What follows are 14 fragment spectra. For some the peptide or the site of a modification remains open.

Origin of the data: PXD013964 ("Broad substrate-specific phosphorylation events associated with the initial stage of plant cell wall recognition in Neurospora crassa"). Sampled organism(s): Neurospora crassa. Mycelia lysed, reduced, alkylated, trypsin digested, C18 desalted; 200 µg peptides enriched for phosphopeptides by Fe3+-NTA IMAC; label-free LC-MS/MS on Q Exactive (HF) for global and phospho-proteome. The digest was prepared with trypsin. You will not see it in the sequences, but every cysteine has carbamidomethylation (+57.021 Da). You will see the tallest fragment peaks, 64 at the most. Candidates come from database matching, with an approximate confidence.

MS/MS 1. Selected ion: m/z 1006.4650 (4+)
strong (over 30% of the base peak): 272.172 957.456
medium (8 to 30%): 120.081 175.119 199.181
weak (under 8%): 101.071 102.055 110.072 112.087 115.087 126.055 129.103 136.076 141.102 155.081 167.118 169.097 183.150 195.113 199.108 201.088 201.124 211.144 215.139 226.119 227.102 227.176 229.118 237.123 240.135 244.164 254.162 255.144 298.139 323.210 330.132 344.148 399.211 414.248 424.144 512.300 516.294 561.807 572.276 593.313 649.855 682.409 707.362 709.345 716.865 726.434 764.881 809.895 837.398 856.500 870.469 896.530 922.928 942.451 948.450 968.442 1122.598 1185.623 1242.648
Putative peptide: LLPPPPKPIEAEEIDDVEYES(ph)GADIQEMGAHQGDPR
Estimated confidence: tentative, 45%
Lower-ranked matches: LLPPPPKPIEAEEIDDVEY(ph)ESGADIQEMGAHQGDPR, speculative, 15%
Positional isomers that this scan does not fully resolve.
Interpreted peaks, assuming the first:
imm(Q)	101.07
imm(E)	102.06
imm(H)	110.07
imm(R-NH3)	112.09
imm(Y)	136.08
PP-CO internal	167.12
y(1)	175.12
LP-CO internal	183.15
PP internal	195.11
a(2)	199.18
EA internal	201.09
ID-CO internal	201.12
LP internal	211.14
b(2)	227.18
ID internal	229.12
y(2)-H2O	254.16
y(2)-NH3	255.14
y(2)	272.17
PPK internal	323.21
EAE internal	330.13
IDD internal	344.15
y(5)	572.28
y(6)	709.35
y(8)	837.40
y(9)	968.44

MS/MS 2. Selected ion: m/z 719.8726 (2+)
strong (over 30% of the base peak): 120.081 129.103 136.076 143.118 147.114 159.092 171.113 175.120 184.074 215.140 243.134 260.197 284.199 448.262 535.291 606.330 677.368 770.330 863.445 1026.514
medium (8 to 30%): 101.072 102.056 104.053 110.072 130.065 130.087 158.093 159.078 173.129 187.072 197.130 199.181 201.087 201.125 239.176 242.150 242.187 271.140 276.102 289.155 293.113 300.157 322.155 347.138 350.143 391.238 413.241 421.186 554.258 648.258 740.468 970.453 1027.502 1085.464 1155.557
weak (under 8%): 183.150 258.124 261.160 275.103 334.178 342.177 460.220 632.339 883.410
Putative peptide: GLLEYWAASGMLK
Estimated confidence: firm, 99%
Calculated monoisotopic mass: 1437.7326 Da | Error: -1.4 ppm | Matched intensity: 66% | Order not shown by the fragments: G1-L2
Interpreted peaks:
imm(E)	102.06
imm(M)	104.05
y(1)-H2O	129.10
y(1)-NH3	130.09
imm(Y)	136.08
a(2)	143.12
y(1)	147.11
AS internal	159.08
imm(W)	159.09
b(2)	171.11
LE-CO internal	215.14
y(2)-H2O	242.19
LE internal	243.13
WA internal	258.12
y(2)	260.20
EY-H2O internal	275.10
SGM internal	276.10
b(3)	284.20
EY internal	293.11
ASGM internal	347.14
y(3)	391.24
b(4)	413.24
YWA internal	421.19
y(4)	448.26
y(5)	535.29
y(6)	606.33
y(7)	677.37
y(8)	863.45
y(9)	1026.51
y(10)	1155.56

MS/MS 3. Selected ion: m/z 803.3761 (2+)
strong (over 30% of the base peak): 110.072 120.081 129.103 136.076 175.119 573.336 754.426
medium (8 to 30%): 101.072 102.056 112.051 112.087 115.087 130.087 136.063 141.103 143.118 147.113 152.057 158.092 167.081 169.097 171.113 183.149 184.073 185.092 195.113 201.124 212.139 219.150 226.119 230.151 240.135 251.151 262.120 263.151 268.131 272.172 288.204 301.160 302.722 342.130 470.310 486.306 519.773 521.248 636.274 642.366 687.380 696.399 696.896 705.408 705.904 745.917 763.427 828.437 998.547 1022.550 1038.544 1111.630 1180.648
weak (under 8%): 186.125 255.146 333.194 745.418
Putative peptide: KTS(ph)IGLWS(ph)PTSLR
Estimated confidence: good, 95%
Calculated monoisotopic mass: 1604.7365 Da | Error: +0.7 ppm | Matched intensity: 20% | Order not shown by the fragments: K1-T2, S3-S8, P9-S11
Interpreted peaks:
imm(R-NH3)	112.09
y(1)-NH3	158.09
y(1)	175.12
b(2)-H2O	212.14
b(2)	230.15
y(2)	288.20
y(5)	573.34
y(6)-H3PO4	642.37
y(7)-H3PO4	828.44
y(9)-H3PO4	998.55
y(10)-H3PO4	1111.63

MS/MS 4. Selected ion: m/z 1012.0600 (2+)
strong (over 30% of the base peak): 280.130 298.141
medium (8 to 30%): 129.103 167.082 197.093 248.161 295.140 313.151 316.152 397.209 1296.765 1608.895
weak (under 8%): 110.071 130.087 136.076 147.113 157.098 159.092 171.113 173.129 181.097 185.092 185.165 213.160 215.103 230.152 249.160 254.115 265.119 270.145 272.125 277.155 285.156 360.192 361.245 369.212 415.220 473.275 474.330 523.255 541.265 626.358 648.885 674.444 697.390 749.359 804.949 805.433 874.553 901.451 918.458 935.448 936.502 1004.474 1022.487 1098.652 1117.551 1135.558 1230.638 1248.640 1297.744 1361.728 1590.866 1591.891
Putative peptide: (ac)-ATTVPTNPTSHTVSLLLTK
Estimated confidence: firm, 99%
Calculated monoisotopic mass: 2022.0997 Da | Error: +2.8 ppm | Matched intensity: 58% | Order not shown by the fragments: A1-T2, P5-N7, P8-T9, S10-H11, T12-V13, S14-L15
Interpreted peaks:
imm(H)	110.07
y(1)-H2O	129.10
y(1)-NH3	130.09
y(1)	147.11
b(2)-H2O	197.09
b(2)	215.10
y(2)-H2O	230.15
y(2)	248.16
PTN-H2O internal	295.14
b(3)-H2O	298.14
PTN internal	313.15
b(3)	316.15
y(3)	361.25
b(4)-H2O	397.21
b(4)	415.22
y(4)	474.33
y(12) 2+	648.89
y(6)	674.44
y(13)-NH3 2+	697.39
y(15) 2+	804.95
y(8)	874.55
y(10)	1098.65
y(12)	1296.77
y(15)	1608.90

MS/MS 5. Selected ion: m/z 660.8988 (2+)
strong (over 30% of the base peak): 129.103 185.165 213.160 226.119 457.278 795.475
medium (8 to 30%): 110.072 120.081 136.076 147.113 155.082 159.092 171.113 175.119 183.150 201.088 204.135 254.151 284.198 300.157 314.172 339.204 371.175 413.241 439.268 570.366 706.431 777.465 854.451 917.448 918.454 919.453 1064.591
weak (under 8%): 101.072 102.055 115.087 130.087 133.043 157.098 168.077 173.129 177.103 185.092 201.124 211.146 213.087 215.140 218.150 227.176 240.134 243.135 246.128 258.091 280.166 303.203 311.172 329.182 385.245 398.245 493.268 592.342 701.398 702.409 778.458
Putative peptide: LVAELPQIPGVGK
Estimated confidence: firm, 99%
Calculated monoisotopic mass: 1319.7813 Da | Error: +1.3 ppm | Matched intensity: 50% | Order not shown by the fragments: L1-V2, P6-Q7, P9-G10
Interpreted peaks:
imm(Q)	101.07
imm(E)	102.06
y(1)-H2O	129.10
y(1)-NH3	130.09
y(1)	147.11
a(2)	185.17
y(2)	204.14
b(2)	213.16
PGV internal	254.15
b(3)	284.20
VAE internal	300.16
y(3)	303.20
PGVG internal	311.17
AEL internal	314.17
LPQ internal	339.20
a(4)	385.25
y(8) 2+	398.25
b(4)	413.24
y(5)	457.28
y(6)	570.37
y(8)	795.48

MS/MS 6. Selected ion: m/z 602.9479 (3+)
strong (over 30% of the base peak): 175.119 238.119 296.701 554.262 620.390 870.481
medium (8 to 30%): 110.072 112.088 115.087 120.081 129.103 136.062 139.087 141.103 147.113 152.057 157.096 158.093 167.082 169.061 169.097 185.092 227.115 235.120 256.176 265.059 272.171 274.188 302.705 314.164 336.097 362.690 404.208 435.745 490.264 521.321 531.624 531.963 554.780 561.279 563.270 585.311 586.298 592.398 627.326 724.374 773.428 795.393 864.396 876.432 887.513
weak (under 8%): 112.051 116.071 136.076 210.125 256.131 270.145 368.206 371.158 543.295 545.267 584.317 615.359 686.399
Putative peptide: RVPVS(ph)VPST(ph)PHSEVR
Estimated confidence: good, 85%
Lower-ranked matches: RVPVS(ph)VPS(ph)TPHSEVR, speculative, 5%; RVPVSVPS(ph)T(ph)PHSEVR, speculative, 5%
Positional isomers that this scan does not fully resolve.
Calculated monoisotopic mass: 1805.8227 Da | Error: -0.4 ppm | Matched intensity: 26% | Order not shown by the fragments: R1-V2, P3-T9, S12-E13
Interpreted peaks, assuming the first:
imm(H)	110.07
imm(R-NH3)	112.09
b(2)-NH3 2+	120.08
y(1)-NH3	158.09
y(1)	175.12
b(2)	256.18
y(2)	274.19
y(5) 2+	314.16
y(6) 2+	362.69
y(7)-H3PO4 2+	404.21
y(4)	490.26
b(5)-H3PO4	521.32
b(6)-H3PO4	620.39
y(5)	627.33
y(6)	724.37

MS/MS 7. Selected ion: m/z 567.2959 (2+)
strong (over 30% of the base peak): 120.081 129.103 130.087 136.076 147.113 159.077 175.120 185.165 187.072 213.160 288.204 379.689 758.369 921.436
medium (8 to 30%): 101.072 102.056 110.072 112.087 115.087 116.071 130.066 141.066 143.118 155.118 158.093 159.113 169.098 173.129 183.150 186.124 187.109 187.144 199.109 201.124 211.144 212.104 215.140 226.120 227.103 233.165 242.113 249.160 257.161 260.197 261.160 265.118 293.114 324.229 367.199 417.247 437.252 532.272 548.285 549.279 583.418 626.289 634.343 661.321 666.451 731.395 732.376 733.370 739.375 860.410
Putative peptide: IVYPEDELR
Estimated confidence: firm, 99%
Calculated monoisotopic mass: 1132.5764 Da | Error: +0.7 ppm | Matched intensity: 40% | Order not shown by the fragments: I1-V2
Interpreted peaks:
imm(E)	102.06
imm(R-NH3)	112.09
imm(Y)	136.08
y(1)-NH3	158.09
y(1)	175.12
a(2)	185.17
b(2)	213.16
y(2)	288.20
y(6) 2+	379.69
y(3)	417.25
y(4)	532.27
y(5)	661.32
y(6)	758.37
y(7)	921.44

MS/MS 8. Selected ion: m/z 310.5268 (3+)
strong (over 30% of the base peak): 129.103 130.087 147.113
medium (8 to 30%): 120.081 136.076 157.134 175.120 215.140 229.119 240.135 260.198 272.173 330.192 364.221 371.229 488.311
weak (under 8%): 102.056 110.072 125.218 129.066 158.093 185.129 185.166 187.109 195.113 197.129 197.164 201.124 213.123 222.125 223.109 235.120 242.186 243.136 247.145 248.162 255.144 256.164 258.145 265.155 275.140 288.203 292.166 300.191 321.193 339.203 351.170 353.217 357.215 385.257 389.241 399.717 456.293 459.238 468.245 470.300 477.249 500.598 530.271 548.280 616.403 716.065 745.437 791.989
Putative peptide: ALEKVELK
Estimated confidence: firm, 99%
Calculated monoisotopic mass: 928.5593 Da | Error: -0.8 ppm | Matched intensity: 59% | Order not shown by the fragments: A1-L2
Interpreted peaks:
imm(E)	102.06
y(1)-H2O	129.10
y(1)-NH3	130.09
y(1)	147.11
a(2)	157.13
b(2)	185.13
b(4)-NH3 2+	213.12
y(2)-H2O	242.19
y(2)	260.20
y(5)-NH3 2+	300.19
EKV-H2O internal	339.20
EKV internal	357.22
y(6)-H2O 2+	364.22
y(3)-H2O	371.23
y(3)	389.24
y(4)-H2O	470.30
y(4)	488.31
y(5)	616.40

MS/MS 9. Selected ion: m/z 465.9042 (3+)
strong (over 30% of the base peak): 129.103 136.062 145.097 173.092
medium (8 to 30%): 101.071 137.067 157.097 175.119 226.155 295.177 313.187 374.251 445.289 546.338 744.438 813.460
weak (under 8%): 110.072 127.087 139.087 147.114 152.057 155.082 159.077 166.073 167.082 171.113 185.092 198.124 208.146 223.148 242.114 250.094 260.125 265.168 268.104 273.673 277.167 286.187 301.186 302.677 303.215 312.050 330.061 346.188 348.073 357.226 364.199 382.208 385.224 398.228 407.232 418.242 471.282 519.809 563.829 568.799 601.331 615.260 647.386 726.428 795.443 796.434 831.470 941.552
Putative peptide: TASPKS(ph)PTTAAKR
Estimated confidence: firm, 99%
Calculated monoisotopic mass: 1394.6919 Da | Error: -0.8 ppm | Matched intensity: 54% | Order not shown by the fragments: T1-A2, P4-S6
Interpreted peaks:
a(2)	145.10
b(2)-H2O	155.08
SP-CO internal	157.10
AS internal	159.08
SP-H2O internal	167.08
b(2)	173.09
y(1)	175.12
SP internal	185.09
y(4) 2+	223.15
PK internal	226.16
b(3)-H2O	242.11
b(3)	260.13
y(5) 2+	273.67
y(2)-NH3	286.19
SPK-H2O internal	295.18
y(2)	303.22
SPK internal	313.19
y(3)-NH3	357.23
y(3)	374.25
y(8)-H3PO4 2+	407.23
y(4)	445.29
y(9)-H3PO4 2+	471.28
y(10)-H3PO4 2+	519.81
y(5)	546.34
y(10) 2+	568.80
y(6)	647.39
y(7)-H2O	726.43
y(7)	744.44
y(8)-H3PO4	813.46
y(9)-H3PO4	941.55

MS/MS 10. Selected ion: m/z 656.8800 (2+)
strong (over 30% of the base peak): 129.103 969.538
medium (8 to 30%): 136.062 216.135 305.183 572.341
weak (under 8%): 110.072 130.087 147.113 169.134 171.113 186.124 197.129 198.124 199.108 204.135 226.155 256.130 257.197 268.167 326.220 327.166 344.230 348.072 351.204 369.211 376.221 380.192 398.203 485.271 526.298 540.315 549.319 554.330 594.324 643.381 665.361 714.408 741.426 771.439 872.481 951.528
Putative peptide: SKKPTGAAPVATGK
Estimated confidence: firm, 99%
Calculated monoisotopic mass: 1311.7510 Da | Error: -4.3 ppm | Matched intensity: 92% | Order not shown by the fragments: S1-K2, P9-V10
Interpreted peaks:
y(1)-H2O	129.10
y(1)-NH3	130.09
y(1)	147.11
PV-CO internal	169.13
VA internal	171.11
y(2)-H2O	186.12
PV internal	197.13
b(2)-H2O	198.12
b(2)-NH3	199.11
y(2)	204.14
b(2)	216.14
KP internal	226.16
PTG internal	256.13
KK internal	257.20
APV internal	268.17
y(3)	305.18
b(3)-H2O	326.22
PTGA internal	327.17
b(3)	344.23
PVAT internal	369.21
y(4)	376.22
PTGAA internal	398.20
y(11) 2+	485.27
y(12)-H2O 2+	540.32
y(12) 2+	549.32
y(6)-H2O	554.33
y(6)	572.34
y(7)	643.38
y(8)	714.41
b(8)	741.43
y(9)	771.44
y(10)	872.48
y(11)-H2O	951.53
y(11)	969.54

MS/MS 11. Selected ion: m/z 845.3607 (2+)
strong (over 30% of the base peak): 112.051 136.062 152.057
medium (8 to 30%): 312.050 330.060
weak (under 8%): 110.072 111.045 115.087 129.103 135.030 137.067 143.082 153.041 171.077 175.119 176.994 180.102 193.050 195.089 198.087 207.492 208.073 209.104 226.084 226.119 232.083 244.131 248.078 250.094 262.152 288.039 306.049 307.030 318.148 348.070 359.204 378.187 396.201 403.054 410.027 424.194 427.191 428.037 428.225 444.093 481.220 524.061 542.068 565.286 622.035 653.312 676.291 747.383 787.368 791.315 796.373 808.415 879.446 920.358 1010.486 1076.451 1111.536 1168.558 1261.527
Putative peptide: AGSAHGTMASGVHS(ph)PSR
Estimated confidence: good, 90%
Calculated monoisotopic mass: 1688.7090 Da | Error: -1.3 ppm | Matched intensity: 13% | Order not shown by the fragments: A1-H5, T7-S14
Interpreted peaks:
imm(H)	110.07
y(1)	175.12
b(3)-H2O	198.09
y(2)	262.15
y(3)	359.20
a(5)	396.20
b(5)	424.19
y(4)-H3PO4	428.23
b(6)	481.22
y(5)-H3PO4	565.29
y(13)-H3PO4 2+	653.31
parent-H3PO4 2+	796.37
y(9)-H3PO4	879.45
y(10)-H3PO4	1010.49
y(11)-H3PO4	1111.54
y(12)-H3PO4	1168.56

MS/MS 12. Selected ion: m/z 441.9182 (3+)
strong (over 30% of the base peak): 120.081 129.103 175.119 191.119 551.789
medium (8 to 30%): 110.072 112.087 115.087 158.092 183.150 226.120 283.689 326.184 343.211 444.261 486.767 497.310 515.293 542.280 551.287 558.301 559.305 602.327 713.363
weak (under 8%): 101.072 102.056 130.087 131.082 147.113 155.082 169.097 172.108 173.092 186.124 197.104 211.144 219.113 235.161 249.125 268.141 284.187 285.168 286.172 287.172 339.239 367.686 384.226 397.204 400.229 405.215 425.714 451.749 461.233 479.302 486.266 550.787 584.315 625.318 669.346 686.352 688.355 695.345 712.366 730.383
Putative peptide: TGKPIPQSATPAR
Estimated confidence: firm, 99%
Calculated monoisotopic mass: 1322.7306 Da | Error: +1.6 ppm | Matched intensity: 31% | Order not shown by the fragments: T1-K3, P11-A12
Interpreted peaks:
imm(Q)	101.07
imm(R-NH3)	112.09
a(2)	131.08
y(1)-NH3	158.09
y(3) 2+	172.11
y(1)	175.12
b(3)	287.17
y(3)-NH3	326.18
KPI internal	339.24
y(3)	343.21
b(4)	384.23
y(8)-H2O 2+	405.22
y(4)	444.26
b(5)-H2O	479.30
b(5)	497.31
y(5)	515.29
y(6)-H2O	584.32
y(6)	602.33
y(7)-H2O	712.37
y(7)-NH3	713.36
y(7)	730.38

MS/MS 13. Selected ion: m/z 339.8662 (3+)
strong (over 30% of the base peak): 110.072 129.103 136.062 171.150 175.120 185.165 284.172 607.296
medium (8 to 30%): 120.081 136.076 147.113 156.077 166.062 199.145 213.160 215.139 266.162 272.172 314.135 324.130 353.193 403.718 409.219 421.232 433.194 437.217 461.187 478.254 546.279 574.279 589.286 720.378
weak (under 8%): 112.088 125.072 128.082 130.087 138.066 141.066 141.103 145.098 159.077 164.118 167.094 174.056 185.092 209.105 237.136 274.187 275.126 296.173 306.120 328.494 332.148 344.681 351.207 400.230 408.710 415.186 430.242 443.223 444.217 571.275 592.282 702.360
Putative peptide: VVVIEGHHK
Estimated confidence: firm, 99%
Calculated monoisotopic mass: 1016.5767 Da | Error: +0.1 ppm | Matched intensity: 61% | Order not shown by the fragments: none
Interpreted peaks:
imm(H)	110.07
y(1)-H2O	129.10
y(1)-NH3	130.09
y(1)	147.11
a(2)	171.15
VI-CO internal	185.17
b(2)	199.15
VI internal	213.16
y(2)-H2O	266.16
HH internal	275.13
y(2)	284.17
EGH-H2O internal	306.12
EGH internal	324.13
GHH internal	332.15
y(3)	421.23
IEGH internal	437.22
EGHH internal	461.19
y(4)	478.25
y(5)-H2O	589.29
y(5)	607.30
y(6)	720.38

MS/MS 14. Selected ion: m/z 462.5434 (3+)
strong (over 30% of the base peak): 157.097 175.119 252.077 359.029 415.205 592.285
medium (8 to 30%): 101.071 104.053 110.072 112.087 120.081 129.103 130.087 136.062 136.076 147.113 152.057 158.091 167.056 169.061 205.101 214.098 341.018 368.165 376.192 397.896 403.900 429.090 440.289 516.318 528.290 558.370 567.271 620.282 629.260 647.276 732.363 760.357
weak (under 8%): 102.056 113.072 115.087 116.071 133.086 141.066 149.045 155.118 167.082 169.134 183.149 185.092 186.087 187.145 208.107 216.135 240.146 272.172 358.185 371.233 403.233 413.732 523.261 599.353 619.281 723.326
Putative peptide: DRNSSSLLGS(ph)GGR
Estimated confidence: good, 90%
Calculated monoisotopic mass: 1384.6096 Da | Error: -0.9 ppm | Matched intensity: 23% | Order not shown by the fragments: D1-S6, L8-G12
Interpreted peaks:
imm(R-NH3)	112.09
y(1)-NH3	158.09
y(1)	175.12
y(5)-H3PO4 2+	208.11
a(3)	358.19
b(3)-H2O	368.17
y(5)-H3PO4	415.21
y(6)-H3PO4	528.29
a(6)	619.28
b(6)-H2O	629.26
b(6)	647.28
a(7)	732.36
b(7)	760.36